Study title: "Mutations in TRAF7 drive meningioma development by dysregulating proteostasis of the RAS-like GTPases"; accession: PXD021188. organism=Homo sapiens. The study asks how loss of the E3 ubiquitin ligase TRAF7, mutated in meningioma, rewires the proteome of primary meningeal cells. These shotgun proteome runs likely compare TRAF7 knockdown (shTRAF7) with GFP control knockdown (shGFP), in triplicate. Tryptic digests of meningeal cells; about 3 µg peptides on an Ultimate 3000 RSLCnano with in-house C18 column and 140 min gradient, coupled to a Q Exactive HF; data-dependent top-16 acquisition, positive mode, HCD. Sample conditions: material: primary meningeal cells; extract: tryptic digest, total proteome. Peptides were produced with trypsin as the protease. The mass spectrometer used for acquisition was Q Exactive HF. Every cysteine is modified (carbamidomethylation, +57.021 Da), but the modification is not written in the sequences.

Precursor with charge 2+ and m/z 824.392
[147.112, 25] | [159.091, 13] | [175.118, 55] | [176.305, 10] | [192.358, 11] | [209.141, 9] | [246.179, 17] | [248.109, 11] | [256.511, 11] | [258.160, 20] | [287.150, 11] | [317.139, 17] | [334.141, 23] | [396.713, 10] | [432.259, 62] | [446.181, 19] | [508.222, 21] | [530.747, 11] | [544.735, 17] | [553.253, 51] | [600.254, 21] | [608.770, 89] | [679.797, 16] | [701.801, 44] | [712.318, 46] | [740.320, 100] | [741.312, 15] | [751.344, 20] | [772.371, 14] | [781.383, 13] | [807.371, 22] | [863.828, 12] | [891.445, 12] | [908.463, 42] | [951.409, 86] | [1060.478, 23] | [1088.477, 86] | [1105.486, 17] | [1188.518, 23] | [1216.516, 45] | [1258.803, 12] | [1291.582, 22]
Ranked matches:
- CREFFPNHQWVK	confident, 99%
Elemental formula: C76H106N22O18S; Matched intensity: 65%; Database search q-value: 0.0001; From protein: Tyrosine-protein phosphatase non-receptor type 1 (PTPN1, P18031); Position in protein: 324-335; Species: Homo sapiens
Assigned peaks: 740.320 is b5; 608.770 is b9(2+); 1088.477 is b8; 951.409 is b7; 432.259 is y3; 712.318 is a5; 1216.516 is b9; 701.801 is b10(2+); 908.463 is y7; 147.112 is y1; 1060.478 is a8; 600.254 is b9-NH3(2+); 751.344 is b11(2+); 446.181 is b3; 246.179 is y2; 317.139 is b2; 544.735 is b8(2+); 159.091 is immonium W; 891.445 is y7-NH3